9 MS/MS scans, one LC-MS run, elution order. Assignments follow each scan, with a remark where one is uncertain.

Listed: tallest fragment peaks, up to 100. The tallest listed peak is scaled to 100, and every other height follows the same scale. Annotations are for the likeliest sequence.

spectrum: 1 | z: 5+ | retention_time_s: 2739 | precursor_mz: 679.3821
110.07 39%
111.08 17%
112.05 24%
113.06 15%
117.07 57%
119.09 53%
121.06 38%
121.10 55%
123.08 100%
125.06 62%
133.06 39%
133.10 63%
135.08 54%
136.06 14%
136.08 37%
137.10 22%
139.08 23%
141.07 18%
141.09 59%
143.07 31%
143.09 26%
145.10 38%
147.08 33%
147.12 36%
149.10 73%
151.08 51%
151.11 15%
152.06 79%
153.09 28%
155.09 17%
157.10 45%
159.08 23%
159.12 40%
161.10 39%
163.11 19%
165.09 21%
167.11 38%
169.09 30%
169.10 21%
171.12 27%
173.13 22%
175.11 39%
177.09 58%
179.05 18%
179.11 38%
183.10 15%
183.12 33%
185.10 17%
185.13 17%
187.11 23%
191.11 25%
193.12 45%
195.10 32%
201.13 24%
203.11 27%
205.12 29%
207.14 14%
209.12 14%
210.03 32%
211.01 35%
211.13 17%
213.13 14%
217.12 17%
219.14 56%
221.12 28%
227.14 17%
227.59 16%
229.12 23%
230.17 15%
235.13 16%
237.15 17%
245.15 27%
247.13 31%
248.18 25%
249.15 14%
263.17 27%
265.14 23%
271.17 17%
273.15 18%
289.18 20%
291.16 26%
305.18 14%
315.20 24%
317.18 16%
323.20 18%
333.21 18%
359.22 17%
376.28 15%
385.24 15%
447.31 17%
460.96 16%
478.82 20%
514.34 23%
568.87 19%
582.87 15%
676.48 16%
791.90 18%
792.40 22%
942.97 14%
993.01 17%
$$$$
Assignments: y1 = 376.28, y2 = 447.31, y14^2+ = 942.97, b5^2+ = 478.82, b6^2+ = 514.34, b7^2+ = 582.87, immonium H = 110.07, immonium Y = 136.08, tag ion = 230.17
First choice: [TMT6plex]-K[TMT6plex]LGAQAHPFVVDC[Carbamidomethyl]SQREEIYSAAK[TMT6plex] at M+1
Estimated probability: 0.35
Other candidates: something unlisted (0.65)

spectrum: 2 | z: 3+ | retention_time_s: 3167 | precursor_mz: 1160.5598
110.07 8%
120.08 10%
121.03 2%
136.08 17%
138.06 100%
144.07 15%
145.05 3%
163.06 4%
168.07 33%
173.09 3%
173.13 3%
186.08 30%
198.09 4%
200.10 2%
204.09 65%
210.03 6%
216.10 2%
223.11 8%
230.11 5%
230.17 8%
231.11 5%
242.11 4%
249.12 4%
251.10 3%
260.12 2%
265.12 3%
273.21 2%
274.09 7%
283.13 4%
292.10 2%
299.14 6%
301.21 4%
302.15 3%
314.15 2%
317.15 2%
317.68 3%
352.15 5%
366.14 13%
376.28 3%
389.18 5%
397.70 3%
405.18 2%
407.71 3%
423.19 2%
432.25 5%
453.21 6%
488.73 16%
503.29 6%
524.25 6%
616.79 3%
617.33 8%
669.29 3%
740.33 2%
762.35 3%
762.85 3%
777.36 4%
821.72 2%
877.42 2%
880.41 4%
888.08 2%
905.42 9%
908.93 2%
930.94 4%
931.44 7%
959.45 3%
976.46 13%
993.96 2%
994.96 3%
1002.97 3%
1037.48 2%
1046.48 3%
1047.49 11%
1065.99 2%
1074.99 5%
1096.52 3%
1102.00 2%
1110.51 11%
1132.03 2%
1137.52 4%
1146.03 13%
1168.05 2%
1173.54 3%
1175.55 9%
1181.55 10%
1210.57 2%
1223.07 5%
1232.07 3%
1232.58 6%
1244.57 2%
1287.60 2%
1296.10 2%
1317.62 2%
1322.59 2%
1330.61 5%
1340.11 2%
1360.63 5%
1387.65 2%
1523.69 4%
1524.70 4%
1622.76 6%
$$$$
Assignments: y2 = 283.13, y30^2+ = 1524.70, b1 = 301.21, b2 = 432.25, b3 = 503.29, b4 = 617.33, b5 = 777.36, b6 = 905.42, b7 = 976.46, b8 = 1047.49, b9 = 1175.55, b10 = 1232.58, b11 = 1360.63, b12 = 1523.69, b13 = 1622.76, b14^2+ = 880.41, b15^2+ = 930.94, b16^2+ = 959.45, b17^2+ = 1002.97, b18^2+ = 1046.48, b19^2+ = 1074.99, b20^2+ = 1110.51, b21^2+ = 1146.03, b22^2+ = 1181.55, b23^2+ = 1232.07, b24^2+ = 1296.10, y2-18 = 265.12, y3-18 = 352.15, y4-18 = 423.19, b17-18^2+ = 993.96, b18-18^2+ = 1037.48, b19-18^2+ = 1065.99, b20-17^2+ = 1102.00, b21-17^2+ = 1137.52, b23-18^2+ = 1223.07, b25-18^2+ = 1330.61, b26-17^2+ = 1387.65, a1 = 273.21, a6 = 877.42, internal-SGA-18 = 198.09, internal-GAA = 200.10, internal-SGA = 216.10, internal-TAS-18 = 242.11, internal-TAS = 260.12, internal-TQS-18 = 299.14, internal-QGQ = 314.15, internal-TQS = 317.15, immonium H = 110.07, immonium F = 120.08, immonium Y = 136.08, tag ion = 230.17, b15^2+ M+1 = 931.44
First choice: [TMT6plex]-AMANC[Carbamidomethyl]QAAQGQYVHTGSSGAAATQSLFTASYT
Estimated probability: 0.99
Other candidates: nothing close

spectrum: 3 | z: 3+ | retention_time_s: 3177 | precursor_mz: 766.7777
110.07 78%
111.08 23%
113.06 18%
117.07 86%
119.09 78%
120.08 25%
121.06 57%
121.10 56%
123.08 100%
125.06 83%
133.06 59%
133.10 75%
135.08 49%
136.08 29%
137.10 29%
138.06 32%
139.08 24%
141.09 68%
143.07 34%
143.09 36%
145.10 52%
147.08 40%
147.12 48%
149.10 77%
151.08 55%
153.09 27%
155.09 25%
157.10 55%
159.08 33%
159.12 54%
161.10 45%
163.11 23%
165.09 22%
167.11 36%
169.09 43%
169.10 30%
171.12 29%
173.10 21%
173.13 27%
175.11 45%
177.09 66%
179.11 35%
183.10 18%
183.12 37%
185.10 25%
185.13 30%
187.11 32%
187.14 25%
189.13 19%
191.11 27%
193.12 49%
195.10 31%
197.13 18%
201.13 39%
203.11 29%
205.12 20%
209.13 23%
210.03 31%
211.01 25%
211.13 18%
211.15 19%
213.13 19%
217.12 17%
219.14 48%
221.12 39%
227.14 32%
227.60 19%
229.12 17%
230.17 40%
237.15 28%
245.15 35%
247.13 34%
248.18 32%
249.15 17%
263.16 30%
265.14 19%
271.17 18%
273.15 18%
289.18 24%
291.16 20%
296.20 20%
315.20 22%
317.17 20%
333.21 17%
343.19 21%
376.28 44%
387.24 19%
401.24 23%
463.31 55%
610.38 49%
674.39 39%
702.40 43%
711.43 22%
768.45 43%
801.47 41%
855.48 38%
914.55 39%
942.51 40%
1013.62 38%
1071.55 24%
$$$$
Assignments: y1 = 376.28, y2 = 463.31, y3 = 610.38, y4 = 711.43, y5 = 768.45, y6 = 855.48, y7 = 942.51, y8 = 1071.55, b4 = 702.40, b5 = 801.47, b5^2+ = 401.24, b6 = 914.55, b7 = 1013.62, b4-17^2+ = 343.19, immonium F = 120.08, tag ion = 230.17
First choice: SQK[TMT6plex]EVLVTIESSGTFSK[TMT6plex]
Estimated probability: 0.99
Other candidates: nothing close

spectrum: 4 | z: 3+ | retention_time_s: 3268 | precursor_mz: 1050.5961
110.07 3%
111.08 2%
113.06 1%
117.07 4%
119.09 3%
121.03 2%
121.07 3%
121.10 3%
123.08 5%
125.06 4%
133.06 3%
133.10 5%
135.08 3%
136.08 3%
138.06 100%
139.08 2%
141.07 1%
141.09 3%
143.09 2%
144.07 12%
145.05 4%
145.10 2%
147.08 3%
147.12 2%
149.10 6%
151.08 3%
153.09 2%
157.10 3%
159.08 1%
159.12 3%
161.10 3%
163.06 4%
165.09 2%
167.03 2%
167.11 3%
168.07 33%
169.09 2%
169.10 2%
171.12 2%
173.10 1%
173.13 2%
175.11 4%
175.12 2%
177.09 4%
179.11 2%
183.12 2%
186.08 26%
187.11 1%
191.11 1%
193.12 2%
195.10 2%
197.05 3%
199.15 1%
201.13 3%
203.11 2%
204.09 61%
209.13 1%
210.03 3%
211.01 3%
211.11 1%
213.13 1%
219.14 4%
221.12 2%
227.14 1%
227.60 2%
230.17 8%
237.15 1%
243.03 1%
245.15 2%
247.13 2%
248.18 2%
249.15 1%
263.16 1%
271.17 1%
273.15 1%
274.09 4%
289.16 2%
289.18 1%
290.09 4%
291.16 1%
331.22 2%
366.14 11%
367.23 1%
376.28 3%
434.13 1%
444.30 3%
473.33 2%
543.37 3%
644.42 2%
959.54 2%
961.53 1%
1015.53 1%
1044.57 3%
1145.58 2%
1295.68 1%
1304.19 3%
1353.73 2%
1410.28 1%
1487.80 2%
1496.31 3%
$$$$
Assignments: y1 = 175.12, y2 = 289.16, y6 = 961.53, b1 = 331.22, b2 = 444.30, b3 = 543.37, b4 = 644.42, b6 = 959.54, b20^2+ = 1487.80, parent-17^3+ = 1044.57, tag ion = 230.17
First choice: [TMT6plex]-TLVTWEGNTLVC[Carbamidomethyl]VQK[TMT6plex]GEK[TMT6plex]ENR at M+1
Estimated probability: 0.65
Other candidates: [TMT6plex]-TLVTWEGN[Deamidated]TLVC[Carbamidomethyl]VQK[TMT6plex]GEK[TMT6plex]ENR (0.05); something unlisted (0.30)

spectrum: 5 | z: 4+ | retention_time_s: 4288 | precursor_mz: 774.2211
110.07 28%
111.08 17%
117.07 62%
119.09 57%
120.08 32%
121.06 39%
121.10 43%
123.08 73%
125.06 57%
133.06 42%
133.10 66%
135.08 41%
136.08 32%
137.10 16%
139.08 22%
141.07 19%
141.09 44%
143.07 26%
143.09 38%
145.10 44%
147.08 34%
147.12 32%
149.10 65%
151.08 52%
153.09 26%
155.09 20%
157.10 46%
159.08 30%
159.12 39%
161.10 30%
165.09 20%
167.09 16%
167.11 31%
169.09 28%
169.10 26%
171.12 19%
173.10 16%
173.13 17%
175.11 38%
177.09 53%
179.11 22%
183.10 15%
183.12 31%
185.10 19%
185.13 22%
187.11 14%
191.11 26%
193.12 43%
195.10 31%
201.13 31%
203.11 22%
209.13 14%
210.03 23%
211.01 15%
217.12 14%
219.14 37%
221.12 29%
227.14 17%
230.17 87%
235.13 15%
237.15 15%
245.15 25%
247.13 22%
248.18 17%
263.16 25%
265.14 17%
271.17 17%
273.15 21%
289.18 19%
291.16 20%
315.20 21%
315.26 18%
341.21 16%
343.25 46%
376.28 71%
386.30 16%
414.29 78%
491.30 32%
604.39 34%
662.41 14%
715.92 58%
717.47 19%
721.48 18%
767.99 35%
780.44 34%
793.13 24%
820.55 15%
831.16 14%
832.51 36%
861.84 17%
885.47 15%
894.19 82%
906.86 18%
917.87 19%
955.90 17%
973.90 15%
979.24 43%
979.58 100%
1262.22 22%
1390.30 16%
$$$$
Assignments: y1 = 376.28, y2 = 491.30, y3 = 604.39, y4 = 717.47, y10^2+ = 715.92, y11^2+ = 780.44, y18^3+ = 861.84, y19^3+ = 894.19, y20^3+ = 917.87, b1 = 343.25, b2 = 414.29, b5 = 721.48, b6 = 820.55, b10^2+ = 767.99, b11^2+ = 832.51, b17^3+ = 793.13, b20^3+ = 906.86, a1 = 315.26, a2 = 386.30, tag ion = 230.17
First choice: [TMT6plex]-LAPPLVIK[TMT6plex]EDEIRESVEIIN[Deamidated]K[TMT6plex]
Estimated probability: 0.99
Other candidates: nothing close

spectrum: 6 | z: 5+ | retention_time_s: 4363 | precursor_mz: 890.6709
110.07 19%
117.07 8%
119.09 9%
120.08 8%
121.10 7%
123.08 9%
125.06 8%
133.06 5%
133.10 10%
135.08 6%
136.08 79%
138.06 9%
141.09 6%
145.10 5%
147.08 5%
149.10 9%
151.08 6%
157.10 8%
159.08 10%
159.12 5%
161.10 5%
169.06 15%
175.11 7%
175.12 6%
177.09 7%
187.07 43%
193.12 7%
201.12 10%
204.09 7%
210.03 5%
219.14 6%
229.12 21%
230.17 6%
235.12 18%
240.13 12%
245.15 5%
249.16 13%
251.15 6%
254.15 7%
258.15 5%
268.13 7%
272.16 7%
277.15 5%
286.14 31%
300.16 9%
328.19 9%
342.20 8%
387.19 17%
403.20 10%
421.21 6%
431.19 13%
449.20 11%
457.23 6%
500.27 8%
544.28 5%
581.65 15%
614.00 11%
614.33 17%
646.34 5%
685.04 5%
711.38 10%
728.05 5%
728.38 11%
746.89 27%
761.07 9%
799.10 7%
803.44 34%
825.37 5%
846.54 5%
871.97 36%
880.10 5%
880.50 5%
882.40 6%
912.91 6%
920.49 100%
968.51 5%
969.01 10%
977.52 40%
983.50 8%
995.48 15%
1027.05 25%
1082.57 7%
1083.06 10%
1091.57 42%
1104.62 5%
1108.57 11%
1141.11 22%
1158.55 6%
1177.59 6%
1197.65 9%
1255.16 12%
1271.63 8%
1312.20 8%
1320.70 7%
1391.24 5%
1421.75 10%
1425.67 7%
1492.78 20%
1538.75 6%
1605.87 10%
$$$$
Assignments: y1 = 175.12, y6 = 846.54, y8 = 1104.62, y10 = 1320.70, y11 = 1421.75, y11^2+ = 711.38, y12 = 1492.78, y12^2+ = 746.89, y13 = 1605.87, y13^2+ = 803.44, y14^2+ = 871.97, y14^3+ = 581.65, y15^2+ = 920.49, y15^3+ = 614.00, y16^2+ = 977.52, y17^2+ = 1027.05, y17^3+ = 685.04, y18^2+ = 1091.57, y18^3+ = 728.05, y19^2+ = 1141.11, y19^3+ = 761.07, y20^2+ = 1197.65, y21^2+ = 1255.16, b2 = 187.07, b3 = 286.14, b4 = 449.20, y16-18^2+ = 968.51, y16-17^2+ = 969.01, y18-18^2+ = 1082.57, y18-17^2+ = 1083.06, b2-18 = 169.06, b3-18 = 268.13, b4-18 = 431.19, b5-18 = 544.28, b13-18 = 1425.67, b14-18 = 1538.75, a2 = 159.08, a3 = 258.15, a4 = 421.21, internal-LS = 201.12, internal-LD = 229.12, internal-PH = 235.12, internal-YI-28 = 249.16, internal-IH = 251.15, internal-TGL-18 = 254.15, internal-TGL = 272.16, internal-YI = 277.15, internal-ALD = 300.16, internal-DLV = 328.19, internal-LDL = 342.20, internal-SALD = 387.19, internal-DLVE = 457.23, immonium H = 110.07, immonium Y = 136.08, tag ion = 230.17, y15^3+ M+1 = 614.33, y18^3+ M+1 = 728.38
First choice: EGVYITEEIHNTGLLSALDLVEVNPHLATSEEEAK[TMT6plex]ATAR
Estimated probability: 0.90
Other candidates: nothing close

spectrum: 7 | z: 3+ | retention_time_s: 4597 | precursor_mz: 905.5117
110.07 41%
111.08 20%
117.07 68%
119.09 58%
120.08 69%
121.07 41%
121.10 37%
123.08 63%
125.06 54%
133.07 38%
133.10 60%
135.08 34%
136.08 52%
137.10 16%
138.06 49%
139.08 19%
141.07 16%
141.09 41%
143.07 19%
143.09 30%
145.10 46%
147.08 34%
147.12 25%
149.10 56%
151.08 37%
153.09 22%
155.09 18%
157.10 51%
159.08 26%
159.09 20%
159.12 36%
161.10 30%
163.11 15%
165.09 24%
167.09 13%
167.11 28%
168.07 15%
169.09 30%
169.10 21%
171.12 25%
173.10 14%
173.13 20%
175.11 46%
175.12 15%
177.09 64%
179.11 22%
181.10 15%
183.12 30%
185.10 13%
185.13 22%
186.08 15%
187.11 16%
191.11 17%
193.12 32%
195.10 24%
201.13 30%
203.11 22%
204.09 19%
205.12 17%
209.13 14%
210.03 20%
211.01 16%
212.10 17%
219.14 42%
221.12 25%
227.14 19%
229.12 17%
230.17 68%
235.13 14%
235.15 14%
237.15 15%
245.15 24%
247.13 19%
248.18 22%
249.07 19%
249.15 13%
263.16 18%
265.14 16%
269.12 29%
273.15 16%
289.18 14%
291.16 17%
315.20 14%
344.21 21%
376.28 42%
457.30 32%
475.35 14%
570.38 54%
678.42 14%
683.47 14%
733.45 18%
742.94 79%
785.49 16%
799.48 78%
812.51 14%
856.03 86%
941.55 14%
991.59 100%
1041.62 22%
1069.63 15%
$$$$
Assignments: y2 = 249.07, b1 = 344.21, b2 = 457.30, b3 = 570.38, b4 = 683.47, b5 = 812.51, b6 = 941.55, b8^2+ = 678.42, b9^2+ = 742.94, b10^2+ = 799.48, b11^2+ = 856.03, b14^2+ = 991.59, b16^2+ = 1069.63, tag ion = 230.17
First choice: [TMT6plex]-NIILEEGK[TMT6plex]EILVGDVGQTVDD
Estimated probability: 0.99
Other candidates: nothing close

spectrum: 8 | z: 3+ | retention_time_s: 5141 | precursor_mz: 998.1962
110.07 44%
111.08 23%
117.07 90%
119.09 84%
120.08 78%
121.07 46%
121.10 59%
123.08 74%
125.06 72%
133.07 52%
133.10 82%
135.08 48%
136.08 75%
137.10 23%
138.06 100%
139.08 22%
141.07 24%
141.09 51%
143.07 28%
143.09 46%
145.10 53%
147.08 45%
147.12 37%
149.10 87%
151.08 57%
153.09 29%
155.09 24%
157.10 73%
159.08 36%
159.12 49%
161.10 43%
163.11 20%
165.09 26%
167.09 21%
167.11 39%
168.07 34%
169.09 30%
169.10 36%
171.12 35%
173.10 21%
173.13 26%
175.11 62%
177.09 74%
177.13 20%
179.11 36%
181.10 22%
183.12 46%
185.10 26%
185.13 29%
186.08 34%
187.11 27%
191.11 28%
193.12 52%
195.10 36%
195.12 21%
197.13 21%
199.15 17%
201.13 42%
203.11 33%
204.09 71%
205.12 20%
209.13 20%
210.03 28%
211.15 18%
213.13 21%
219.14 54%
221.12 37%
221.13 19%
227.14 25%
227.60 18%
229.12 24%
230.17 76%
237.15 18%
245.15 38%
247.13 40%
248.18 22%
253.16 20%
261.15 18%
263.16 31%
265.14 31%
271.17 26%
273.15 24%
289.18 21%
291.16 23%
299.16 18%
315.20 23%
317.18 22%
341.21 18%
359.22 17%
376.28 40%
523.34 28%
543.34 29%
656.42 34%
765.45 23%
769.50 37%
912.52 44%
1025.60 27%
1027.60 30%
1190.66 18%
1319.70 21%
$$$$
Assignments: y1 = 376.28, y2 = 523.34, y4 = 765.45, y5 = 912.52, y6 = 1025.60, b3 = 543.34, b4 = 656.42, b5 = 769.50, b8 = 1027.60, b9 = 1190.66, b10 = 1319.70, immonium F = 120.08, immonium Y = 136.08, tag ion = 230.17
First choice: [TMT6plex]-ALELLNSGYEFDEGSIIFNQFK[TMT6plex]
Estimated probability: 0.90
Other candidates: nothing close

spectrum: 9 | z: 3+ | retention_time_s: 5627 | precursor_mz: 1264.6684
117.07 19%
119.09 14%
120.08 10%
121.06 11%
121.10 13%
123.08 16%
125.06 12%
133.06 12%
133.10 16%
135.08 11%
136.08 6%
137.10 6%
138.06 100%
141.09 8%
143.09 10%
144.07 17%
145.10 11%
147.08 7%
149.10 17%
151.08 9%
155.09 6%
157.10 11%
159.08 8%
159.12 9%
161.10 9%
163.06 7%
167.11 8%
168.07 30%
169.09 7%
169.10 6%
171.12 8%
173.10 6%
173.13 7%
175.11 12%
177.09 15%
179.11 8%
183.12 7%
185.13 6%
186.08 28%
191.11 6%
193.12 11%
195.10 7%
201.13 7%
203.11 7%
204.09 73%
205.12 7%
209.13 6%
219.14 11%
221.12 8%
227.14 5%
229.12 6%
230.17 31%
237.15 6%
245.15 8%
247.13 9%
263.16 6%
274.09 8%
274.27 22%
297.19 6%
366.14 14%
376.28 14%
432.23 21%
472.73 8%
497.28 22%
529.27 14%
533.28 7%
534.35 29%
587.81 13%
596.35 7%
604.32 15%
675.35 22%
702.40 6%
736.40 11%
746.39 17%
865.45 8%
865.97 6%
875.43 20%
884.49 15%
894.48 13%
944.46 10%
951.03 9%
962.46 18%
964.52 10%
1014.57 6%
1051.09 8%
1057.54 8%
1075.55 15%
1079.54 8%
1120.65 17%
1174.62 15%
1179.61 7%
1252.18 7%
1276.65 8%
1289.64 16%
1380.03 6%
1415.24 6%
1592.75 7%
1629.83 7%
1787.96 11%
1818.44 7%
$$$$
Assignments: y1 = 376.28, y3 = 534.35, y5 = 736.40, y6 = 865.45, y7 = 964.52, y8 = 1079.54, y11^2+ = 865.97, y12 = 1787.96, y12^2+ = 894.48, y13^2+ = 951.03, y15^2+ = 1051.09, y19^2+ = 1252.18, b2 = 432.23, b3 = 533.28, b4 = 604.32, b5 = 675.35, b6 = 746.39, b7 = 875.43, b8 = 962.46, b9 = 1075.55, b10 = 1174.62, b11 = 1289.64, b14 = 1592.75, b27^2+ = 1629.83, b8-18 = 944.46, b9-18 = 1057.54, immonium F = 120.08, tag ion = 230.17
First choice: [TMT6plex]-SDTAAAESLVDSSEVTVIGFFK[TMT6plex]DVESDSAK[TMT6plex]
Estimated probability: 0.99
Other candidates: nothing close

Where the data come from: Species sampled: Mus musculus. This study builds a tissue-resolved N-glycoproteome and proteome atlas of adult male and female C57BL/6N mice across 19 tissues to find sex-linked glycosylation differences. For each tissue, digests from five male and five female mice plus a pooled reference were TMT11plex-labelled, then analysed as HILIC-enriched glycopeptide and unenriched peptide fractions. The sample: strain: C57BL/6N; material: small intestine; extract: glycopeptide enriched (ZIC-HILIC); sex: 5 male and 5 female mice plus pooled reference in one TMT set. The proteins had been digested by trypsin. The mass spectrometer used was Orbitrap Exploris 240, with HCD as the fragmentation method.